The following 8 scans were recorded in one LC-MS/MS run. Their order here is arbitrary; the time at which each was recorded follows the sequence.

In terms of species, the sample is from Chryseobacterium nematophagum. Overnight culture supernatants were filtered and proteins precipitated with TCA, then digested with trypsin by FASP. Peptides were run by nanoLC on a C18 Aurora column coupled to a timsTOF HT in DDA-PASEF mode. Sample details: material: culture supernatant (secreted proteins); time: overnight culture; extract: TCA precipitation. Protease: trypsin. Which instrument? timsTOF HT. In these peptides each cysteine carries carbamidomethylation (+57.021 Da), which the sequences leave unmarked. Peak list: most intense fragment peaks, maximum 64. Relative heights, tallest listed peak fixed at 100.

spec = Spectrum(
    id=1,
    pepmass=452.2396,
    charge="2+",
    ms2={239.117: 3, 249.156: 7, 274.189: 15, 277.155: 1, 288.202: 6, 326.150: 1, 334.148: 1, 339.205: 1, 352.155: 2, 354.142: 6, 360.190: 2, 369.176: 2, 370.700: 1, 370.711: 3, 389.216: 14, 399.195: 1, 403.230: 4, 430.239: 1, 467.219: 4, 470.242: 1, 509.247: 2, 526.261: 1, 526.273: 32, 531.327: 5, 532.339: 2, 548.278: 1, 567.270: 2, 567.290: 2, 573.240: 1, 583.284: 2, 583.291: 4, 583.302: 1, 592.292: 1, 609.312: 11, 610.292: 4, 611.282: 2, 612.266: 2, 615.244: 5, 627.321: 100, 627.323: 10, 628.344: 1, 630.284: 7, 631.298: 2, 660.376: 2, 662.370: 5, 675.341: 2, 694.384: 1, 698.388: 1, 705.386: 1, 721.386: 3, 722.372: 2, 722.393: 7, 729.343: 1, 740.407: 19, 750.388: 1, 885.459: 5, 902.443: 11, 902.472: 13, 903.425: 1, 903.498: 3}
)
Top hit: YLTHDVR [high, 99%]
Labelled peaks:
int TH: 239.12
a2: 249.16
y2: 274.19
b2: 277.16
int THD: 354.14
b3-H2O: 360.19
y6²⁺: 370.71
y3: 389.22
y4-NH3: 509.25
y4: 526.27
y5-H2O: 609.31
y5-NH3: 610.29
y5: 627.32
b5: 630.28
y6-H2O: 722.39
y6: 740.41
tR = 18.1 min

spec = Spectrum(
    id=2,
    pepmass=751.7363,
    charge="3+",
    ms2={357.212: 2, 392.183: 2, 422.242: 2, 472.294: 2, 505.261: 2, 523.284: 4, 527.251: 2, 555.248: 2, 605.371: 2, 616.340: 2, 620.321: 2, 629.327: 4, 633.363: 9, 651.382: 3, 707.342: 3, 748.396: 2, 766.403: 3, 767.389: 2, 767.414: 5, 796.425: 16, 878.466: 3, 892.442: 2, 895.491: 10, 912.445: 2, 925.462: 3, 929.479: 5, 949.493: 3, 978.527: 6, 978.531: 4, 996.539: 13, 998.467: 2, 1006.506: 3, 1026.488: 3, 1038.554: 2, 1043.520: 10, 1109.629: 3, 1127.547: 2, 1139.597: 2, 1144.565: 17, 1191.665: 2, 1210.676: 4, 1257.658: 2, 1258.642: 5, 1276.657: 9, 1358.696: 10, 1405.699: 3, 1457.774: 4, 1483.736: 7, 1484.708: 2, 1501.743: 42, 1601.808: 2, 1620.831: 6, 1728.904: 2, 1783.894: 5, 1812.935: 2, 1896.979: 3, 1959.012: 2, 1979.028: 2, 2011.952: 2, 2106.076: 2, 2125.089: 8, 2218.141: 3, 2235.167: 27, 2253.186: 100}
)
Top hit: KLDLYYVTLTNYDKTFQK [high, 99%]
Labelled peaks:
b3: 357.21
int DLY: 392.18
y3: 422.24
y4: 523.28
int YYVT: 527.25
int DLYY: 555.25
a5: 605.37
b5-NH3: 616.34
y10-H2O²⁺: 620.32
y10²⁺: 629.33
b5: 633.36
y5: 651.38
y6-H2O: 748.40
y6: 766.40
b6: 796.43
b7-NH3: 878.47
y14²⁺: 892.44
b7: 895.49
y7-NH3: 912.45
y7: 929.48
b8-H2O: 978.53
b8: 996.54
y16²⁺: 1006.51
y8-NH3: 1026.49
y8: 1043.52
b9: 1109.63
y9-NH3: 1127.55
y9: 1144.57
b10: 1210.68
y10: 1257.66
y11: 1358.70
y12: 1457.77
y13: 1620.83
y14: 1783.89
y15: 1896.98
b16: 1979.03
y17: 2125.09
precursor: 2253.19
tR = 45.8 min

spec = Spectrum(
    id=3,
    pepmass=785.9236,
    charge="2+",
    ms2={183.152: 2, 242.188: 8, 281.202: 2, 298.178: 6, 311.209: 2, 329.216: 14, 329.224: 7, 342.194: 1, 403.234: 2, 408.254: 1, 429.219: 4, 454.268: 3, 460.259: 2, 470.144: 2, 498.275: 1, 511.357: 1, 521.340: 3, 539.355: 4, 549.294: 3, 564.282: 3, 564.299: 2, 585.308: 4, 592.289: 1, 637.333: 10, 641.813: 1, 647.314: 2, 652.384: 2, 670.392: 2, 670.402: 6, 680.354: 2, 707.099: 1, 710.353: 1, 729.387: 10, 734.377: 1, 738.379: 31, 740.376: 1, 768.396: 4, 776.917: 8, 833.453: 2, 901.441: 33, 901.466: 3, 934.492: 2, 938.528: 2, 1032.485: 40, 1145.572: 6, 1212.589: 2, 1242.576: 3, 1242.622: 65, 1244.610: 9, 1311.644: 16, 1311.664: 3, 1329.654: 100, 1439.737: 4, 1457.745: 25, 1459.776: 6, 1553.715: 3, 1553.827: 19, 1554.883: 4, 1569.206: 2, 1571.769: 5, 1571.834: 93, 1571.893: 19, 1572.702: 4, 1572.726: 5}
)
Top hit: LKSPIMYTSFVER [high, 99%]
Labelled peaks:
b2: 242.19
int SPI: 298.18
b3-H2O: 311.21
b3: 329.22
y3: 403.23
b4-H2O: 408.25
int SPIM: 429.22
a5: 511.36
b5-H2O: 521.34
b5: 539.36
y9-H2O²⁺: 564.28
y5: 637.33
b6-H2O: 652.38
b6: 670.39
y12²⁺: 729.39
y6: 738.38
precursor-H2O²⁺: 776.92
b7: 833.45
y7: 901.44
b8: 934.49
y8: 1032.49
y9: 1145.57
y10: 1242.62
y11-H2O: 1311.64
y11: 1329.65
y12-H2O: 1439.74
y12: 1457.75
tR = 40.1 min

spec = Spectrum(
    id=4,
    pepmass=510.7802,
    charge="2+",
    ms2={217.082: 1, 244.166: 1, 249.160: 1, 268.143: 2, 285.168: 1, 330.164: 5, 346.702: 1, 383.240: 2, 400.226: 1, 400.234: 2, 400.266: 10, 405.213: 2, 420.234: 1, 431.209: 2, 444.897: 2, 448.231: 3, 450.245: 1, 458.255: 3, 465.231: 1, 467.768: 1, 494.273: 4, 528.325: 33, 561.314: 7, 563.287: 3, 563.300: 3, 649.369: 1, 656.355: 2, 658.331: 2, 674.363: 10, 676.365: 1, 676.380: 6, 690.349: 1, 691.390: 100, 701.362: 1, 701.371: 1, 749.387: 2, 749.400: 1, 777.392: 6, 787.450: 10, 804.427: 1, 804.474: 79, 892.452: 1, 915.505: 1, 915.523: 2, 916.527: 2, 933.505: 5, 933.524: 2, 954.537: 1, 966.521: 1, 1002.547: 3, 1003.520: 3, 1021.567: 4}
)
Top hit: SELYQRPK [high, 99%]
Labelled peaks:
b2: 217.08
y2: 244.17
int QR: 285.17
b3: 330.16
y3-NH3: 383.24
y3: 400.27
int LYQ: 405.21
int YQR: 448.23
y7-H2O²⁺: 458.26
y4: 528.33
int LYQR: 561.31
y5-NH3: 674.36
y5: 691.39
a6: 749.40
b6: 777.39
y6-NH3: 787.45
y6: 804.47
y7-H2O: 915.51
y7: 933.52
tR = 18.4 min

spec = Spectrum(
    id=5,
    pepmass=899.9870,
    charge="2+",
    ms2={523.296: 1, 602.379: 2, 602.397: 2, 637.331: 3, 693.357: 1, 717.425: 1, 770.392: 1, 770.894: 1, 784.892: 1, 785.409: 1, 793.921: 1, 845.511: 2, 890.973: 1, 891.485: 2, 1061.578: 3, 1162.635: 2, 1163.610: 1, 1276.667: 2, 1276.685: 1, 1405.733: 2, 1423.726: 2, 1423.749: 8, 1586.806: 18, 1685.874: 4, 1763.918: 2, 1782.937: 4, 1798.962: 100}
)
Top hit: IVYFNTSEKDLQTIK [high, 99%]
Labelled peaks:
b4: 523.30
y5: 602.38
b5: 637.33
y6: 717.43
b13²⁺: 770.39
b13²⁺ 13C: 770.89
y13-H2O²⁺: 784.89
y13²⁺: 793.92
y7: 845.51
precursor-H2O²⁺: 890.97
precursor-NH3²⁺: 891.49
y9: 1061.58
y10: 1162.64
y11: 1276.67
y12-H2O: 1405.73
y12: 1423.75
y13: 1586.81
y14: 1685.87
precursor: 1798.96
tR = 36.7 min

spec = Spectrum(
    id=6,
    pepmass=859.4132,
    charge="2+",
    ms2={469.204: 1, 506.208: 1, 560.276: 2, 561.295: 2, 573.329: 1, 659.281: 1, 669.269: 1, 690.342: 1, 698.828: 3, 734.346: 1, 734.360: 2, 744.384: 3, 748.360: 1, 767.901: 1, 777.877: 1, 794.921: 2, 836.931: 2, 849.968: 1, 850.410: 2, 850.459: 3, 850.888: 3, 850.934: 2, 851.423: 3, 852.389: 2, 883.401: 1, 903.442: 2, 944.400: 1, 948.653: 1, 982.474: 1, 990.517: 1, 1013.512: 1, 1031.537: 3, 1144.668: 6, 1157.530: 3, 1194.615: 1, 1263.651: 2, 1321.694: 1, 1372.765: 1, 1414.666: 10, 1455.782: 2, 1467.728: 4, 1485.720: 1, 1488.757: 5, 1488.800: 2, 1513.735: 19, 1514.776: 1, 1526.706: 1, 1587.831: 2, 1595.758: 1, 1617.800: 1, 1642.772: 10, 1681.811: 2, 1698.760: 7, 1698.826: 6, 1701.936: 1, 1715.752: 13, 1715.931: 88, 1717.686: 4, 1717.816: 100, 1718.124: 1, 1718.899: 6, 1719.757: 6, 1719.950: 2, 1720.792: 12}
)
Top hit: YSSWYKENVKEVEG [high, 99%]
Labelled peaks:
b4-H2O: 506.21
y5: 561.30
b5-H2O: 669.27
b11-H2O²⁺: 698.83
y12²⁺: 734.36
b12-H2O²⁺: 748.36
y13²⁺: 777.88
precursor-H2O²⁺: 850.41
precursor-NH3²⁺: 850.89
y8: 903.44
y9: 1031.54
b9: 1157.53
y10: 1194.62
b11: 1414.67
y12: 1467.73
b12: 1513.74
b13: 1642.77
precursor: 1717.82
tR = 28.9 min

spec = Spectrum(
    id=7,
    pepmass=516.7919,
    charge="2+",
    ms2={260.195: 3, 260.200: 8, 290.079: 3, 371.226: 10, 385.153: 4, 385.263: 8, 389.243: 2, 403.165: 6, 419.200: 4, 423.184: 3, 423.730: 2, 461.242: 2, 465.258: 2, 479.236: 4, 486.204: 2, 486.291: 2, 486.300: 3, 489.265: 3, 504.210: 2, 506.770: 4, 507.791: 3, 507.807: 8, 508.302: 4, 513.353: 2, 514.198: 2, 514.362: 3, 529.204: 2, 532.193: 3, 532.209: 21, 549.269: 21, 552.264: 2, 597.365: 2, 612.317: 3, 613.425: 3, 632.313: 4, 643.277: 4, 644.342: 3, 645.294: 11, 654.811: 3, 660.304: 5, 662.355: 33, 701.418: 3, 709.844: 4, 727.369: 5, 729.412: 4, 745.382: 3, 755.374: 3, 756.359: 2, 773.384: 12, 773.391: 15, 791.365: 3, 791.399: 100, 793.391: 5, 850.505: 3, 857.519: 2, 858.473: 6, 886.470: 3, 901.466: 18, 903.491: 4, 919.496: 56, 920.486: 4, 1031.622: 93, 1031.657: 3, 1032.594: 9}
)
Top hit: LKEICELK [high, 99%]
Labelled peaks:
y2: 260.20
int CE: 290.08
b3: 371.23
int EIC-H2O: 385.15
y3: 389.24
int EIC: 403.17
precursor-H2O²⁺: 507.79
int EICE: 532.21
y4: 549.27
b5: 644.34
y5: 662.36
b6-H2O: 755.37
b6-NH3: 756.36
b6: 773.38
y6: 791.40
a7: 858.47
b7: 886.47
y7-H2O: 901.47
y7: 919.50
tR = 23.9 min

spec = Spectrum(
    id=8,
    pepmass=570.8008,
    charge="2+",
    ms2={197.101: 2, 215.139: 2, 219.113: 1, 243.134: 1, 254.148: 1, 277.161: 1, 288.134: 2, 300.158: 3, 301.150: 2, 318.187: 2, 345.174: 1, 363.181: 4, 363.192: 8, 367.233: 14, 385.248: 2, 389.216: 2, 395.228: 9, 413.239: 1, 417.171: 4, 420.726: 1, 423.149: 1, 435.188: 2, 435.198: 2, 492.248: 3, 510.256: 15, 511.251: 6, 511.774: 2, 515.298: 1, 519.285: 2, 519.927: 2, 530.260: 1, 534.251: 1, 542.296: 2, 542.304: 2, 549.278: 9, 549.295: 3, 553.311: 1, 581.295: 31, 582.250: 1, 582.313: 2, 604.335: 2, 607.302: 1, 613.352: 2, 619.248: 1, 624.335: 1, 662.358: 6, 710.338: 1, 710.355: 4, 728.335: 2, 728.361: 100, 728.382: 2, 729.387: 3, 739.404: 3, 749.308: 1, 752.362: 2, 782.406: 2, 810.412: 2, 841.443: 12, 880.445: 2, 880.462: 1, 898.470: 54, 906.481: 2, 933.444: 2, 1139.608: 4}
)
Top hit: ELGIFAFSEK [high, 99%]
Labelled peaks:
a2: 215.14
int FA: 219.11
b2: 243.13
b3: 300.16
y3-H2O: 345.17
y3: 363.19
int GIFA: 389.22
b4-H2O: 395.23
b4: 413.24
int AFSE: 435.19
y4-H2O: 492.25
y4: 510.26
b5-H2O: 542.30
y5: 581.30
y6-H2O: 710.36
y6: 728.36
y7: 841.44
y8-H2O: 880.46
y8: 898.47
Probably mixed in: GIKPGDFSMILGYPGR, 3+, precursor 569.97. Ions: y5 549.28, y6 662.36, y8 906.48, b9 933.44
tR = 48.7 min